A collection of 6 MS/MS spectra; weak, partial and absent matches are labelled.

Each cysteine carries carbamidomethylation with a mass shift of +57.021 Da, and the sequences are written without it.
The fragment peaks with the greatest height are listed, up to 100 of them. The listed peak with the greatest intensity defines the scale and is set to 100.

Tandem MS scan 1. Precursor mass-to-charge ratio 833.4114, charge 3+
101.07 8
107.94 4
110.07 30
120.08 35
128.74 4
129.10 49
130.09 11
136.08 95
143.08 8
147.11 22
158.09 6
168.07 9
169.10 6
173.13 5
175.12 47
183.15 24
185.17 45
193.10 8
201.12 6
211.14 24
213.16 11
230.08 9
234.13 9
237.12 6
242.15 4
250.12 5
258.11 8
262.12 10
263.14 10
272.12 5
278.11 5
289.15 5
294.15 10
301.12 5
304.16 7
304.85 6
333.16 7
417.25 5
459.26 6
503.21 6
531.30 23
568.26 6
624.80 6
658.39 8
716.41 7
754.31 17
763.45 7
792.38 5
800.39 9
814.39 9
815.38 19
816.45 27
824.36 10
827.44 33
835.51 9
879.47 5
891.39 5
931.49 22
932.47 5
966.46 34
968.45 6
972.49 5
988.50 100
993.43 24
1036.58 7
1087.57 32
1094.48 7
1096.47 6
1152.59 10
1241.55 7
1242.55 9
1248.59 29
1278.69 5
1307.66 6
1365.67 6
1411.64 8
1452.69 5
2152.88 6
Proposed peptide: VISDEHGIDPAGGYVGDSALQLER, probability 0.99
Chemical formula: C107H168N30O39
Fragment ions:
988.50 → y9
136.08 → Y immonium
175.12 → y1
185.17 → a2
966.46 → b9
1087.57 → y10
110.07 → H immonium
1248.59 → b13
816.45 → y7
931.49 → y8
213.16 → b2
263.14 → int YV
800.39 → y23³⁺
1411.64 → b14
101.07 → Q immonium
658.39 → y5
304.16 → y2
158.09 → y1-NH3
968.45 → b20-H2O²⁺
1307.66 → y12
169.10 → int PA
201.12 → int IS
624.80 → b13²⁺
272.12 → int VGD
173.13 → int IS-CO
278.11 → int GGY
417.25 → y3
242.15 → int LQ

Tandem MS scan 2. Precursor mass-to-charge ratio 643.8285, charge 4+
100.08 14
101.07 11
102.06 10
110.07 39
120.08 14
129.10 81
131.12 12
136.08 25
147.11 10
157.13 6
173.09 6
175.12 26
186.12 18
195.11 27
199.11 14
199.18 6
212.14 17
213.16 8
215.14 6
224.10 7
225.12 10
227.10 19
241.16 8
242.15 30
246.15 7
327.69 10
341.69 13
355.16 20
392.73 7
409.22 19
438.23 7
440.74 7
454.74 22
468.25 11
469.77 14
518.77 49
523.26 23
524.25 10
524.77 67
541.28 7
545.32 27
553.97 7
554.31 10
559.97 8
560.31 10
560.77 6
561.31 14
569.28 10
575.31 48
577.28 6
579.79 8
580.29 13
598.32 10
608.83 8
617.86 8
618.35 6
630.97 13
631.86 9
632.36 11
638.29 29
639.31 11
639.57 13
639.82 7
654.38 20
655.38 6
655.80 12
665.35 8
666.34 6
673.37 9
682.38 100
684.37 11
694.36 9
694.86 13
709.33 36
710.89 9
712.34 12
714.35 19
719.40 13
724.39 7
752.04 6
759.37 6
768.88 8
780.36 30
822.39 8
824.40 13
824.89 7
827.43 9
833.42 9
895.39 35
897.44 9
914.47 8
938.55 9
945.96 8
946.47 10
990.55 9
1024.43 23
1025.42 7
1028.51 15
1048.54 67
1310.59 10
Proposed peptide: RQLFHPEQLITGKEDAAN(+0.98)NYAR, probability 0.80; alternatively RQLFHPEQLITGKEDAANN(+0.98)YAR, probability 0.20
Fragment ions, assuming the first:
682.38 → b5
518.77 → b8²⁺
575.31 → b9²⁺
110.07 → H immonium
709.33 → y6
895.39 → y8
780.36 → y7
242.15 → int QL
638.29 → y5
545.32 → b4
175.12 → y1
136.08 → Y immonium
523.26 → y4
1024.43 → y9
454.74 → b7²⁺
654.38 → a5
355.16 → int PEQ
227.10 → int PE
409.22 → y3
186.12 → int GK
199.11 → int PE-CO
120.08 → F immonium
630.97 → y17³⁺
639.57 → precursor-NH3⁴⁺
341.69 → b5²⁺
824.40 → y15-NH3²⁺
712.34 → y13²⁺
655.80 → y12²⁺
468.25 → int PEQL
632.36 → b10²⁺+i
101.07 → Q immonium
946.47 → y17²⁺+i
560.31 → b14³⁺+i
102.06 → E immonium
1310.59 → y12
598.32 → b15³⁺
710.89 → b12²⁺
673.37 → b11-H2O²⁺
897.44 → y16²⁺
631.86 → b10²⁺
768.88 → y14²⁺
665.35 → b5-NH3
559.97 → b14³⁺
945.96 → y17²⁺
246.15 → y2
215.14 → int IT

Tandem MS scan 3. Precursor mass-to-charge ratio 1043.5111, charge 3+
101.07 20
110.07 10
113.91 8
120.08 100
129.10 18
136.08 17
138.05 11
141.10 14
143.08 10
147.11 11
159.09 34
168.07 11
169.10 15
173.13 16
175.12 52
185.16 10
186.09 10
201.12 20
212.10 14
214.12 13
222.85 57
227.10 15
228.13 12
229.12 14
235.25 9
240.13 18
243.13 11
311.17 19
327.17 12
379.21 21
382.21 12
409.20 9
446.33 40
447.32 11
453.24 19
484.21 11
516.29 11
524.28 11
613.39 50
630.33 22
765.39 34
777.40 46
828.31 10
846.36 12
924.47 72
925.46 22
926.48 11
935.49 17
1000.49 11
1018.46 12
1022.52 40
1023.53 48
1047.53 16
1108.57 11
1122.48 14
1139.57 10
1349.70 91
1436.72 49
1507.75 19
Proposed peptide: AAAPAAASGPNQMSFTFASPTQVFFNGANVR isolated at M+1, probability 0.90
Chemical formula: C139H207N39O42S
Fragment ions:
120.08 → F immonium
1349.70 → y12
924.47 → y8
175.12 → y1
1436.72 → y13
1023.53 → y9
777.40 → y7
765.39 → b10
630.33 → y6
101.07 → Q immonium
311.17 → b4
453.24 → b6
1507.75 → y14
240.13 → int AAP
169.10 → int AP
212.10 → int PN
141.10 → int AP-CO
214.12 → b3
382.21 → b5
228.13 → int QV
327.17 → int PTQ
524.28 → b7
516.29 → y5
143.08 → b2
186.09 → int AN

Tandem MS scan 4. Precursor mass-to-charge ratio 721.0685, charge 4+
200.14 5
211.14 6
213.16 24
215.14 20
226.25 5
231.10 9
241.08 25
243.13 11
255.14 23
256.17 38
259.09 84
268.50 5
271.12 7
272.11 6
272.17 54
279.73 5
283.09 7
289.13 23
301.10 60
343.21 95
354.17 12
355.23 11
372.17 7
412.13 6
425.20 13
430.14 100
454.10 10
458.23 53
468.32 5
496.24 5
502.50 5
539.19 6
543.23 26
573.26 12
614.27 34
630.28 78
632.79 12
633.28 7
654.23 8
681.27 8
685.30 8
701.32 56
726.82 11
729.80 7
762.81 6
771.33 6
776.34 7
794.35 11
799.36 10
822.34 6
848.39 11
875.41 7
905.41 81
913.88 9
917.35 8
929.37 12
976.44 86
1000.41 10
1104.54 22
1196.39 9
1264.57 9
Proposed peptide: DDEETTALVCDN(+0.98)GSGLVKAGFAGDDAPR, probability 0.85; alternatively DDEETTALVCDNGSGLVKAGFAGDDAPR isolated at M+1, probability 0.05
Chemical formula: C118H185N33O49S
Fragment ions, assuming the first:
343.21 → y3
976.44 → y10
259.09 → int EE
905.41 → y9
630.28 → y6
701.32 → y7
272.17 → y2
458.23 → y4
241.08 → int EE-H2O
213.16 → int LV
255.14 → y2-NH3
1104.54 → y11
573.26 → y5
848.39 → y8
231.10 → int ET
200.14 → int KA

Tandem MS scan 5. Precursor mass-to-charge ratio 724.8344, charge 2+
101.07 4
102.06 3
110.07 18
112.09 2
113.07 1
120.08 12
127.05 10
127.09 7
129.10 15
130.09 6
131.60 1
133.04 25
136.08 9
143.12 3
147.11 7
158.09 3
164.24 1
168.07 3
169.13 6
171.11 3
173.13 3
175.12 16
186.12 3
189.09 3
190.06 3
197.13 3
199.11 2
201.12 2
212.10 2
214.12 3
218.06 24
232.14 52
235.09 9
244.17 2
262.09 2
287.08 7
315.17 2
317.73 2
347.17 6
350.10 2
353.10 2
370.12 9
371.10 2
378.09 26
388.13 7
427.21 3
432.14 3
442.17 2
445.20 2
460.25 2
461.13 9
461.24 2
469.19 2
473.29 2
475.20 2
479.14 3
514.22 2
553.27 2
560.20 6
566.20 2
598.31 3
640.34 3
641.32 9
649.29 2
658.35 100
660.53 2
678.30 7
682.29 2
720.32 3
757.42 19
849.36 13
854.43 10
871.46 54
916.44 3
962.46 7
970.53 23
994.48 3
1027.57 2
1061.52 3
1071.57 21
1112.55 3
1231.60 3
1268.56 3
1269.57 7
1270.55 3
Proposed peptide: CGCTVNVPTLDGR, probability 0.99
Chemical formula: C57H97N19O21S2
Fragment ions:
658.35 → y6
871.46 → y8
232.14 → y2
378.09 → b3
133.04 → a1
218.06 → b2
970.53 → y9
1071.57 → y10
757.42 → y7
175.12 → y1
854.43 → y8-NH3
641.32 → y6-NH3
461.13 → b4-H2O
347.17 → y3
169.13 → int VP-CO
560.20 → b5-H2O
173.13 → int TV-CO
158.09 → y1-NH3
214.12 → int VN
171.11 → int PT-CO
1231.60 → y11
479.14 → b4
197.13 → int VP
186.12 → int VN-CO
640.34 → y6-H2O
190.06 → a2
460.25 → y4
350.10 → a3
262.09 → int CT
201.12 → int TV
315.17 → int TVN
112.09 → R-NH3 immonium
475.20 → int CTVN
199.11 → int PT

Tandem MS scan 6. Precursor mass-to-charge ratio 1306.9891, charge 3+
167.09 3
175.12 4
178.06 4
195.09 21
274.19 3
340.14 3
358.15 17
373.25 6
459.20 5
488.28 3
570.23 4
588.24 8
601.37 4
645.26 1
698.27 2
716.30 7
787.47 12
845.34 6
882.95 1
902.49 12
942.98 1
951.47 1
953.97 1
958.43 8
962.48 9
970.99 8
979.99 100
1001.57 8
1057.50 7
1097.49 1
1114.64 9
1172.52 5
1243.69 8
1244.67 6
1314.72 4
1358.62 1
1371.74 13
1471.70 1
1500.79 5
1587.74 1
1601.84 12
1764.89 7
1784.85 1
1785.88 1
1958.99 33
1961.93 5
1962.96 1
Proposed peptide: RPDNFIFGQSGAGNNWAKGHYTEGAELVDSVLDVVR, probability 0.90
Chemical formula: C173H260N50O55
Fragment ions:
979.99 → y18²⁺
1958.99 → y18
195.09 → int GH
358.15 → int GHY
1371.74 → y13
787.47 → y7
902.49 → y8
1601.84 → y15
1114.64 → y10
970.99 → y18-H2O²⁺
1001.57 → y9
1243.69 → y11
1764.89 → y16
373.25 → y3
459.20 → int GHYT
1500.79 → y14
175.12 → y1
1314.72 → y12
601.37 → y5
488.28 → y4
167.09 → int GH-CO
274.19 → y2
882.95 → y16²⁺

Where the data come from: organism=Homo sapiens. How were the ions fragmented? By HCD.